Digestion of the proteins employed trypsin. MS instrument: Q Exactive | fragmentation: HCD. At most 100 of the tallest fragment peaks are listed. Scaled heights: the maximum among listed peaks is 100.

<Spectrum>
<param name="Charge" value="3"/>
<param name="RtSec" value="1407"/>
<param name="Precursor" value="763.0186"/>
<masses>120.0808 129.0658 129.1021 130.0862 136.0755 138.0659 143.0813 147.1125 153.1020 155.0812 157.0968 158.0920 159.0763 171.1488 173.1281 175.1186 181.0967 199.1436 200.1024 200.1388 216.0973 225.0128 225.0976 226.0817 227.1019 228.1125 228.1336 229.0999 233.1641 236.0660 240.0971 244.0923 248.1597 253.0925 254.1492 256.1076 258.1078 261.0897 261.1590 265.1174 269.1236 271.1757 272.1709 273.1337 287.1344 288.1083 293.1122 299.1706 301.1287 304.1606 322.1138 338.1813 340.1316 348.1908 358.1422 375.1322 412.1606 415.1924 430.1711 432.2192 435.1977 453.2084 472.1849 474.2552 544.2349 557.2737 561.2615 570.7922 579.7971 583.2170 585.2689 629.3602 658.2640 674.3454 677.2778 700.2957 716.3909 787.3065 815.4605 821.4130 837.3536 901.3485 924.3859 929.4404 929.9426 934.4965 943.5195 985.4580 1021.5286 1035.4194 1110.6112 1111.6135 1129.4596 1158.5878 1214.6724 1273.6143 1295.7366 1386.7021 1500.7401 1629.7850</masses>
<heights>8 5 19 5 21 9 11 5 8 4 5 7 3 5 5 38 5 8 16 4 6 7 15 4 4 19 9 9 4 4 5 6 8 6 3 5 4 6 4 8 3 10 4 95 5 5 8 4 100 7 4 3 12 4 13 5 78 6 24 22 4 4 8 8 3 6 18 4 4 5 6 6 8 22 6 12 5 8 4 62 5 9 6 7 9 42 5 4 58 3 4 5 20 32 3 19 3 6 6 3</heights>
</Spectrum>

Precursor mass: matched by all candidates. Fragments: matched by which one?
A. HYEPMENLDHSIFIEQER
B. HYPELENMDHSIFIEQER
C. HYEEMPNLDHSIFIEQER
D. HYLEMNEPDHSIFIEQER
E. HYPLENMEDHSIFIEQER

Chosen: A (HYEPMENLDHSIFIEQER). Matched b and y ions by option: 22 for A, 14 for B, 20 for C, 14 for D and 14 for E.

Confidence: confident
What each peak is: 301.1287 is b2, 273.1337 is a2, 412.1606 is b3-H2O, 821.4130 is y6, 1021.5286 is y8, 934.4965 is y7, 175.1186 is y1, 1158.5878 is y9, 430.1711 is b3, 674.3454 is y5, 432.2192 is y3, 136.0755 is immonium Y, 1129.4596 is b9, 1273.6143 is y10, 561.2615 is y4, 225.0976 is int(HS), 358.1422 is int(EPM), 340.1316 is int(EPM-H2O), 700.2957 is int(PMENLD), 229.0999 is int(PM), 901.3485 is b7, 228.1336 is int(NL), 929.9426 is y15++ isotope, 658.2640 is b5, 120.0808 is immonium F, 472.1849 is int(PMEN), 787.3065 is b6, 293.1122 is int(YE), 265.1174 is int(YE-CO), 158.0920 is y1-NH3, 304.1606 is y2, 929.4404 is y15++, 216.0973 is int(EN-CO), 1386.7021 is y11, 244.0923 is int(EN), 261.0897 is int(ME), 415.1924 is y3-NH3, 585.2689 is int(PMENL), 253.0925 is int(DH), 1500.7401 is y12, 677.2778 is b11++, 240.0971 is int(EQ-H2O), 375.1322 is int(MEN), 287.1344 is y2-NH3, 200.1388 is int(NL-CO), 233.1641 is int(IF-CO), 570.7922 is y9-H2O++, 258.1078 is int(EQ), 227.1019 is int(EP), 985.4580 is y16-NH3++, 226.0817 is int(EN-H2O), 348.1908 is int(SIF), 453.2084 is int(LDHS), 579.7971 is y9++, 261.1590 is int(IF), 544.2349 is y4-NH3, 1629.7850 is y13, 338.1813 is int(HSI)